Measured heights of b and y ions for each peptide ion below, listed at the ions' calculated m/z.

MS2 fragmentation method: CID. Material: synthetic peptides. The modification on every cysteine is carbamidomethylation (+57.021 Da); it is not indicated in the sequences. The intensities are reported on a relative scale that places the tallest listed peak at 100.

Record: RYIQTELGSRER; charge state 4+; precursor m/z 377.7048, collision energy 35
302.662 17 y5(2+)
320.172 17 b2
359.204 50 y6(2+)
423.725 33 y7(2+)
433.256 33 b3
474.249 100 y8(2+)

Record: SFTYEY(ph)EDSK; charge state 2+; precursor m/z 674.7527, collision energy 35
234.145 14 y2
235.108 22 b2
336.155 25 b3
349.172 4 y3
478.214 10 y4
499.219 10 b4
507.179 5 y7(2+)
628.261 20 b5
631.237 14 y9(2+)
721.244 57 y5
850.287 78 y6
871.291 5 b6
1000.334 3 b7
1013.350 100 y7
1114.398 96 y8
1115.360 38 b8
1202.393 8 b9

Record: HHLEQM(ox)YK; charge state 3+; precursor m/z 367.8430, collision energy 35
138.066 4 b2(2+)
147.113 9 y1
194.608 8 b3(2+)
229.109 4 y3(2+)
259.130 100 b4(2+)
275.125 68 b2
293.139 13 y4(2+)
310.176 13 y2
323.159 30 b5(2+)
357.660 4 y5(2+)
388.209 25 b3
396.677 19 b6(2+)
414.202 26 y6(2+)
457.212 26 y3
478.208 9 b7(2+)
482.731 6 y7(2+)
517.252 21 b4
585.270 45 y4
714.313 6 y5
792.346 4 b6

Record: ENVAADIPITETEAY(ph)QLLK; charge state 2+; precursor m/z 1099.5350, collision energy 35
485.235 1 b5
600.262 3 b6
713.346 12 b7
743.365 1 y12(2+)
744.369 3 y5
799.907 2 y13(2+)
815.406 3 y6
892.940 2 y15(2+)
923.483 2 b9
928.458 2 y16(2+)
977.992 2 y17(2+)
1024.531 2 b10
1035.014 1 y18(2+)
1045.497 5 y8
1153.573 1 b11
1174.539 3 y9
1254.621 1 b12
1275.587 10 y10
1383.664 1 b13
1388.671 2 y11
1454.701 1 b14
1485.724 100 y12
1598.808 7 y13
1713.835 6 y14
1784.872 3 y15
1855.909 1 y16

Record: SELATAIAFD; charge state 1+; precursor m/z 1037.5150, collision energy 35
330.166 1 b3
401.203 1 b4
465.234 2 y4
502.251 2 b5
536.271 3 y5
573.288 15 b6
637.319 6 y6
686.372 43 b7
708.356 2 y7
757.409 58 b8
821.440 4 y8
904.477 100 b9

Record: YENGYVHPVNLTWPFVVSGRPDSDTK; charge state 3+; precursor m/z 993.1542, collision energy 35
407.156 3 b3
450.219 11 y4
464.178 3 b4
481.731 1 y9(2+)
530.248 4 b9(2+)
531.265 1 y10(2+)
565.246 3 y5
580.799 3 y11(2+)
587.270 3 b10(2+)
627.241 4 b5
643.812 4 b11(2+)
662.299 7 y6
694.336 4 b12(2+)
702.859 25 y13(2+)
726.309 5 b6
787.375 5 b13(2+)
795.899 12 y14(2+)
818.400 4 y7
835.902 8 b14(2+)
846.423 9 y15(2+)
863.368 37 b7
875.422 9 y8
902.965 4 y16(2+)
958.970 4 b16(2+)
960.421 9 b8
962.454 16 y9
1009.521 3 y18(2+)
1052.020 3 b18(2+)
1058.047 100 y19(2+)
1059.489 21 b9
1061.522 19 y10
1080.531 1 b19(2+)
1126.577 61 y20(2+)
1158.582 17 b20(2+)
1160.591 11 y11
1173.532 4 b10
1176.111 28 y21(2+)
1207.108 1 b21(2+)
1257.642 4 y22(2+)
1286.616 12 b11
1307.659 20 y12
1365.651 3 b24(2+)
1387.664 9 b12
1404.712 32 y13
1407.696 4 y25(2+)
1416.175 7 b25(2+)
1573.743 17 b13
1590.791 4 y14